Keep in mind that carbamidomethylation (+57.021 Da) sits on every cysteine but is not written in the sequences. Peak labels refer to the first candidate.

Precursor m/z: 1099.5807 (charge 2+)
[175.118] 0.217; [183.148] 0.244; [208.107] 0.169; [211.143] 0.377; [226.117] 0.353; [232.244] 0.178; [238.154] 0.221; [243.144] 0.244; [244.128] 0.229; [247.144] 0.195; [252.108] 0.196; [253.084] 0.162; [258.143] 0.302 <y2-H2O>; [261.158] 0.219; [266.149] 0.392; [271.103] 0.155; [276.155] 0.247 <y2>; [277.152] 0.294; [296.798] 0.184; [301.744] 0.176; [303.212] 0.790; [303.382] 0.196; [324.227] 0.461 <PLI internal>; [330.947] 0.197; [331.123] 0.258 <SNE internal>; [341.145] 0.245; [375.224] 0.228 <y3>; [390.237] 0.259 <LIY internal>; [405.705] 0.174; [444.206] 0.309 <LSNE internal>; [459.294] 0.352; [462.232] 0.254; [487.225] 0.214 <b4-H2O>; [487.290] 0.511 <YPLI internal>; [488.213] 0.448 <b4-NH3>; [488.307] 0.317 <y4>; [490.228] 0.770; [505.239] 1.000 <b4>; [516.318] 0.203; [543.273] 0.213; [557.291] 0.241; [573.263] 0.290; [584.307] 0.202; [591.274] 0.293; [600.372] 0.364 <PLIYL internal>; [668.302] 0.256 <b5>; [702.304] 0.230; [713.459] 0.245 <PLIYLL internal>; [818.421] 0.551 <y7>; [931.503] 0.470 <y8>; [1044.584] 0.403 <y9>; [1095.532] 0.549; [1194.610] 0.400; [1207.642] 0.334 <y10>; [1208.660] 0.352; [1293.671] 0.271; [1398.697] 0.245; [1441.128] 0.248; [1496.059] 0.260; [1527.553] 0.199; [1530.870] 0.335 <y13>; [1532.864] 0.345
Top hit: FDKNYPLIYLLSNELVEK (99%)
Theoretical neutral mass: 2197.1671 Da | Mass error: -9.2 ppm | Intensity explained: 39% | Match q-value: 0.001 | Organism: Flavobacterium johnsoniae | Precursor neutral mass: 2197.147 Da

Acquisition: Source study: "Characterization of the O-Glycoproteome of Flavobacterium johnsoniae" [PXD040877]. The sample originates from Flavobacterium johnsoniae UW101. Sample details: strain: UW101; material: soluble fraction; extract: SDS-PAGE gel bands, trypsin digest. The peptides come from proteins digested with trypsin. Tandem mass spectra were obtained on Orbitrap Fusion Lumos.